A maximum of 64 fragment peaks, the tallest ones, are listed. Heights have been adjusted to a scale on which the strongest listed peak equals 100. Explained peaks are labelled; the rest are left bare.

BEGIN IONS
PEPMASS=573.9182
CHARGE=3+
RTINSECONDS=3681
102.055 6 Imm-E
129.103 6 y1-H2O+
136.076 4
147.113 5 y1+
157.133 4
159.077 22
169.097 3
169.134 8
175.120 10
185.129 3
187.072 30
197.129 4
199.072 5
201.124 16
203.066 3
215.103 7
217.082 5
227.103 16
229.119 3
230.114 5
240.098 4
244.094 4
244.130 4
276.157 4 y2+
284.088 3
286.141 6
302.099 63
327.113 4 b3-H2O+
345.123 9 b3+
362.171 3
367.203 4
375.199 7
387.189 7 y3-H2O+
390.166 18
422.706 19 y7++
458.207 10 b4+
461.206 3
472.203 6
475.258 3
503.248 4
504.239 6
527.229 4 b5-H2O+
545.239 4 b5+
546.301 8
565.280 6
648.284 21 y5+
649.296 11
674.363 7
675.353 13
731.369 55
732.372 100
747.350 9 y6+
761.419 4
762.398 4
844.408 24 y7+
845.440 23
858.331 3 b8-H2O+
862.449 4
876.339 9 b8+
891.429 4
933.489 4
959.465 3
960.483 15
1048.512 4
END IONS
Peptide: PSC[+57.0215]LSESDPVNEEEK (high, 99%)
PTMs: carbamidomethylation on C3 | Error: +1.3 ppm | Intensity explained: 21% | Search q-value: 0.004 | Measured neutral mass: 1718.733 Da | Order not fixed by the main ion series: P1-C3, E6-D8, N11-E13

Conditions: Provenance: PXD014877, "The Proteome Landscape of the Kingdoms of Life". Sample conditions: organism: Gallus gallus; fraction: high-pH fraction 7. Proteins were digested with trypsin. Spectra from Q Exactive, fragmentation method HCD.